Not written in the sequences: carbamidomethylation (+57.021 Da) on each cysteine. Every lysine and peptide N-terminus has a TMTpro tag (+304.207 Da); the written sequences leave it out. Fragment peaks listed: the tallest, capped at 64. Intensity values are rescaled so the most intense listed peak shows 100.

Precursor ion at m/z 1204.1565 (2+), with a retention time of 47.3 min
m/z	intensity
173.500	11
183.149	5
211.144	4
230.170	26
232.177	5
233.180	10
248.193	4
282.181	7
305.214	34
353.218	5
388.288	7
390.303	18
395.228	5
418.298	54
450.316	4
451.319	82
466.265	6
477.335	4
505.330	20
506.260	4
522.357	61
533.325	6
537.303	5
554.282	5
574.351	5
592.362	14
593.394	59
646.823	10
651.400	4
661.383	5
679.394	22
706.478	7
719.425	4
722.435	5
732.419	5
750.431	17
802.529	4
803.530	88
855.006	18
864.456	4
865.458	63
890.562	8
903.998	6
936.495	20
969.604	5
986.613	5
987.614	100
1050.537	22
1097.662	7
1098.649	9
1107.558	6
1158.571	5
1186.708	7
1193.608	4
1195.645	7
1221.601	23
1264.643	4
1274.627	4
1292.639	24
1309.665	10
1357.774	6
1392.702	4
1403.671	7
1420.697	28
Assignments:
183.149	internal PL-CO
211.144	internal PL
282.181	internal PLA
305.214	tag ion
353.218	internal PLAA
390.303	a(1)
395.228	internal PSPL
418.298	b(1)
451.319	y(1)
466.265	internal PSPLA
477.335	a(2)
505.330	b(2)
522.357	y(2)
537.303	internal PSPLAA
574.351	b(3)-H2O
592.362	b(3)
593.394	y(3)
651.400	a(4)
661.383	b(4)-H2O
679.394	b(4)
706.478	y(4)
722.435	a(5)
732.419	b(5)-H2O
750.431	b(5)
803.530	y(5)
865.458	b(6)
890.562	y(6)
936.495	b(7)
969.604	y(7)-H2O
987.614	y(7)
1050.537	b(8)
1097.662	y(8)-H2O
1098.649	y(8)-NH3
1107.558	b(9)
1186.708	y(9)
1193.608	a(10)
1195.645	parent-NH3^2
1221.601	b(10)
1264.643	a(11)
1274.627	b(11)-H2O
1292.639	b(11)
1357.774	y(11)
1392.702	a(12)
1403.671	b(12)-NH3
1420.697	b(12)
Shortlist:
* LSSSADANGNAQPSPLAAK, 0.99
Calculated monoisotopic mass: 2406.3000 Da
Precursor mass error: -0.6 ppm
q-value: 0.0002
Stretches of unproven order: none

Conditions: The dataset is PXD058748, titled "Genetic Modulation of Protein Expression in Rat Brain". The sample was obtained from Rattus norvegicus. Sample details: material: whole brain. Peptides were generated by digestion with trypsin. Instrument: Orbitrap Fusion; fragmentation: HCD.